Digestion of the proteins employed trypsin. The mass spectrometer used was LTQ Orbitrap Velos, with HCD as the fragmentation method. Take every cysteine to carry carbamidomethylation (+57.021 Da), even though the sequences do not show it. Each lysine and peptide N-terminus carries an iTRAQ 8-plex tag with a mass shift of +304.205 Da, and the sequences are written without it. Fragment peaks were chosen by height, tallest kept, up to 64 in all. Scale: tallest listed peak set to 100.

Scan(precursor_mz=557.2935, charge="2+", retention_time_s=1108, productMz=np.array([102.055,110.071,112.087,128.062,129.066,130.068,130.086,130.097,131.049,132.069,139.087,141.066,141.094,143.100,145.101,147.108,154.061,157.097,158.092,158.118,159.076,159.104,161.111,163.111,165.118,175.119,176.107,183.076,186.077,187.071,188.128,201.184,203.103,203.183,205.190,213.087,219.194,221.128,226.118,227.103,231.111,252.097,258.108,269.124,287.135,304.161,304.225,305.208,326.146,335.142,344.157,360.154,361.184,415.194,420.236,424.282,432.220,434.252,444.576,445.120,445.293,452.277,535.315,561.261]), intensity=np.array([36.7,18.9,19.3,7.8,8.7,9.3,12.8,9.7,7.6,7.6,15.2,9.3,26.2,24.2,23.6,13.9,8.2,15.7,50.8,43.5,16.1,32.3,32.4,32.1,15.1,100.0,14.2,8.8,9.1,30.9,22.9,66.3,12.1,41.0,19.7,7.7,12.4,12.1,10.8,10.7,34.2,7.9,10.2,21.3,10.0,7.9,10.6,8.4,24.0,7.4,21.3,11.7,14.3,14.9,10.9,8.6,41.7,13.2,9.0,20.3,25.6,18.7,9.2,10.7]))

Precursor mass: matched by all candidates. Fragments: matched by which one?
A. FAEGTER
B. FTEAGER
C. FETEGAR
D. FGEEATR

Choice B, FTEAGER.

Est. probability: 99%
What each peak is: immonium E (102.055), immonium R-NH3 (112.087), y1-NH3 (158.092), y1 (175.119), EAG internal (258.108), y2-NH3 (287.135), y2 (304.161), intact tag (305.208), y3-NH3 (344.157), y3 (361.184), y4-NH3 (415.194), a1 (424.282), y4 (432.220), b1 (452.277), b2-H2O (535.315), y5 (561.261)